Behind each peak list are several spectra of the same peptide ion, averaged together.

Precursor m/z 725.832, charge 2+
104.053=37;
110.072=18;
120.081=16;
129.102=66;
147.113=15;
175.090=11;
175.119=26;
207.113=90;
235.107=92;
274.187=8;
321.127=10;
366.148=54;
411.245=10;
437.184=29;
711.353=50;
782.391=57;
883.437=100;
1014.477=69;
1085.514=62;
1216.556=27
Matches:
#1 SFMAMTAGNEHVR - 99%
Chemical formula: C60H95N19O19S2; Calculated mass: 1449.6493 Da; Explained intensity: 88%; Backbone bonds with an ion: 9 of 12
Matched peaks: immonium M 104.053, immonium H 110.072, immonium F 120.081, y1 175.119, a2 207.113, b2 235.107, y2 274.187, b3 366.148, y3 411.245, b4 437.184, y6 711.353, y7 782.391, y8 883.437, y9 1014.477, y10 1085.514, y11 1216.556

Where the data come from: Organism: Escherichia coli. The peptide ions were fragmented by HCD.